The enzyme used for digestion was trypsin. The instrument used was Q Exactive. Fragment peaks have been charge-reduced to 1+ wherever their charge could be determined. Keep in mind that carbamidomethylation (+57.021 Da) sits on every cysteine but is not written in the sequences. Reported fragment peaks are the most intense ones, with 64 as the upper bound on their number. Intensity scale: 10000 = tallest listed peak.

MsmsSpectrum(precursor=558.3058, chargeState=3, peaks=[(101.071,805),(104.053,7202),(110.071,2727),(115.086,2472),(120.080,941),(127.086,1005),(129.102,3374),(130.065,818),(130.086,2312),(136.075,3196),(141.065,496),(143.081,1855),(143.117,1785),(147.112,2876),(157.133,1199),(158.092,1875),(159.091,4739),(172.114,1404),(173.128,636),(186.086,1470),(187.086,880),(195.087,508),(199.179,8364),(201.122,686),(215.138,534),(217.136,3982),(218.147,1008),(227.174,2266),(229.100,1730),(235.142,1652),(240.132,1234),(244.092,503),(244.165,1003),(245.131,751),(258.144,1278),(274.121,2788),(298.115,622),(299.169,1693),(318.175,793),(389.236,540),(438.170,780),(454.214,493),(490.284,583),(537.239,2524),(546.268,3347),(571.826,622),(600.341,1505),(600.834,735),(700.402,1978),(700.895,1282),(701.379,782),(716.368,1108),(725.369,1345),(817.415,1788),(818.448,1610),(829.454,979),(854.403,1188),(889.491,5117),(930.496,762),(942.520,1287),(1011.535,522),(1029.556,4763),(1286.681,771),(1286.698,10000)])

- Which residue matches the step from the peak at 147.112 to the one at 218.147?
  The difference is 71.035, which corresponds to alanine (A), residue mass 71.037.

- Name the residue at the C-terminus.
  Lysine, symbol K.

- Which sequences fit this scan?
  AAMISGISIERPTGAAK [99%]

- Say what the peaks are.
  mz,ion
1286.698,y13
104.053,imm. M
1029.556,y10
129.102,y1-H2O
147.112,y1
274.121,b3
115.086,a2
130.086,y1-NH3
700.402,y7
143.081,b2
600.341,y12++
942.520,y9
258.144,internal ISG
240.132,internal ISG-H2O
218.147,y2
829.454,y8
201.122,y2-NH3
571.826,y11++
1011.535,y10-H2O